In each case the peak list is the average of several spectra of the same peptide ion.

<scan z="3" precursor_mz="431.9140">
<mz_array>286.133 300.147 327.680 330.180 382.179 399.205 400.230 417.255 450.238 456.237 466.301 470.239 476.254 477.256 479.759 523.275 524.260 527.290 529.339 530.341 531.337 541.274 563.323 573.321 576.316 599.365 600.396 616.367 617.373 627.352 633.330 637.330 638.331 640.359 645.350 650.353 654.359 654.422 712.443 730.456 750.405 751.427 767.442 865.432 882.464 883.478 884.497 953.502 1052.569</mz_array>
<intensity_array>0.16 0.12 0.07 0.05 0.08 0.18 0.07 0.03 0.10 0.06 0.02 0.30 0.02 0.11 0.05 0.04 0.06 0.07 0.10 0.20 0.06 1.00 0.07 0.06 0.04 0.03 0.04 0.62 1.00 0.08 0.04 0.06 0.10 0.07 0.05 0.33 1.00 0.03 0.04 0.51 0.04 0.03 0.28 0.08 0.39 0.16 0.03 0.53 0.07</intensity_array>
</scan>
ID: AAVVADLLAAHSR
P(correct): 0.99
Alternatives: n/a
Modifications: none
Elemental formula: C56H96N18O17
Monoisotopic mass: 1292.7201 Da
Intensity explained: 55%
Backbone bonds with an ion: 9 of 12
Fragment assignments: y6 (654.359) | y5 (541.274) | y9 (953.502) | y8 (882.464) | y4 (470.239) | y7 (767.442) | y3 (399.205) | internal VAD (286.133) | y8 M+1 (883.478) | internal ADL (300.147) | y9++ (477.256) | y3-NH3 (382.179) | y8-NH3 (865.432) | y10 (1052.569) | y6++ (327.680) | b7 (640.359) | y6-NH3 (637.330) | y7-NH3 (750.405) | y5-H2O (523.275) | y11++ (576.316) | y8 M+2 (884.497)

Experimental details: Species: Zea mays. Fragmentation | CID.